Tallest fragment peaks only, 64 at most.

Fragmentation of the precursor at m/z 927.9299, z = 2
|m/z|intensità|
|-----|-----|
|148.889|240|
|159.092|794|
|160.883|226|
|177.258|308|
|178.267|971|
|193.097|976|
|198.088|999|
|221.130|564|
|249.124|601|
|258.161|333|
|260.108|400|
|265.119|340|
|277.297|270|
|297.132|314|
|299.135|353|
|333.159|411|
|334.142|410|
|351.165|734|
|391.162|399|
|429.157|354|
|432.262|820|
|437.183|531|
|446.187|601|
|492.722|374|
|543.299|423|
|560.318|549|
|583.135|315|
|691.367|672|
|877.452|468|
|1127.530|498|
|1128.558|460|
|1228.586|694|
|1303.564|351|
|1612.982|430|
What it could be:
  ASGYTFTSYWMQWVK (high)
Chemical formula: C89H119N19O23S
Error: +0.3 ppm
Intensity explained: 41%
Cleavages seen: 6 of 14
Precursor neutral mass: 1853.845 Da
Stretches of unproven order: A1-F6, S8-Y9, W13-K15
Peaks accounted for:
Imm-W: 159.092
b3-H2O: 198.088
y3: 432.262
internal-SYW: 437.183
internal-WMQ: 446.187
y4-NH3: 543.299
y4: 560.318
y5: 691.367
y6: 877.452
y8: 1127.530
y9: 1228.586

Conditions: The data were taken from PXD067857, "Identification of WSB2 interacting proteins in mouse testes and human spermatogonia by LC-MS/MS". The study covers Homo sapiens and Mus musculus. Digestion: trypsin. Analysis was carried out on Orbitrap Fusion Lumos. Fragments with a clear isotope pattern were recalculated as singly charged ions.